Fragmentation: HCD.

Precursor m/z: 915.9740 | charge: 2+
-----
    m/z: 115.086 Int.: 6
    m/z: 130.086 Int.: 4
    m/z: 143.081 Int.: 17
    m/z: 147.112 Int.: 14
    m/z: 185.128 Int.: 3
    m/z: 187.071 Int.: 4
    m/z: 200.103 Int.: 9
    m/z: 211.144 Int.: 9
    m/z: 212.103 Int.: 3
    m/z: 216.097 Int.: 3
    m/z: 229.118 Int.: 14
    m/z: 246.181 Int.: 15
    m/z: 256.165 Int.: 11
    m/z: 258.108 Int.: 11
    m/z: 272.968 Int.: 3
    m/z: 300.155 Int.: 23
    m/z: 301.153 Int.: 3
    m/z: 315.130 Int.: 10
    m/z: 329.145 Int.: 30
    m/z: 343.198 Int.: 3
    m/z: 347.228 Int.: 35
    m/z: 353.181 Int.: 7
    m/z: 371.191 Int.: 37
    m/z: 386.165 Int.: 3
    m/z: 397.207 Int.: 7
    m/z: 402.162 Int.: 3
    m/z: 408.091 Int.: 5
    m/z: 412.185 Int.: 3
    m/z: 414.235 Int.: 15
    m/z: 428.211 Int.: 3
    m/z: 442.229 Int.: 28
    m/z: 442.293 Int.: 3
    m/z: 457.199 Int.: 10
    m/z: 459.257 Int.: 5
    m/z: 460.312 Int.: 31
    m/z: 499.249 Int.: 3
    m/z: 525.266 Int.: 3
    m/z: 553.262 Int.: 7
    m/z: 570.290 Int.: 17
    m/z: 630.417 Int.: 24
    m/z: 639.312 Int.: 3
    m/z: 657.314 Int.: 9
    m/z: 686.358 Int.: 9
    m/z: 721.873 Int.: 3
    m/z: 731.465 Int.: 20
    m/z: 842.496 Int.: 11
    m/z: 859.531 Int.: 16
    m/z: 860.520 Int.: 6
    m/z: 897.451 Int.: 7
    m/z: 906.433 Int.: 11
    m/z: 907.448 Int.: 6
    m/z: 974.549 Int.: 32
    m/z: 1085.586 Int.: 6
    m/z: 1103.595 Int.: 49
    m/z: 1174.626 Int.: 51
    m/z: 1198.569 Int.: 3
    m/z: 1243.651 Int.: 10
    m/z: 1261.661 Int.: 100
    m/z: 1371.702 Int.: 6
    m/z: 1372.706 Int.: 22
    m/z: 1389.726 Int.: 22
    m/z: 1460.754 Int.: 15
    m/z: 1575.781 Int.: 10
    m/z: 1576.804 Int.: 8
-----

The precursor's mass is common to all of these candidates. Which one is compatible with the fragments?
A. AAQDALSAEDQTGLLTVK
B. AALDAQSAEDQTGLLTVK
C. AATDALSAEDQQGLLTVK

B = AALDAQSAEDQTGLLTVK.

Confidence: 99%
Fragment annotation:
mz,ion
115.086,a(2)
130.086,y(1)-NH3
143.081,b(2)
147.112,y(1)
185.128,internal AL
187.071,internal DA
200.103,internal AQ
216.097,internal QS
229.118,internal LD
246.181,y(2)
256.165,b(3)
300.155,internal ALD
315.130,internal DAQ
343.198,a(4)
347.228,y(3)
353.181,b(4)-H2O
371.191,b(4)
402.162,internal DAQS
414.235,a(5)
428.211,internal LDAQ
442.229,b(5)
460.312,y(4)
553.262,b(6)-NH3
570.290,b(6)
630.417,y(6)
639.312,b(7)-H2O
657.314,b(7)
686.358,y(13)-H2O++
721.873,y(14)-H2O++
731.465,y(7)
842.496,y(8)-NH3
859.531,y(8)
974.549,y(9)
1085.586,y(10)-H2O
1103.595,y(10)
1174.626,y(11)
1243.651,y(12)-H2O
1261.661,y(12)
1371.702,y(13)-H2O
1389.726,y(13)
1460.754,y(14)
1575.781,y(15)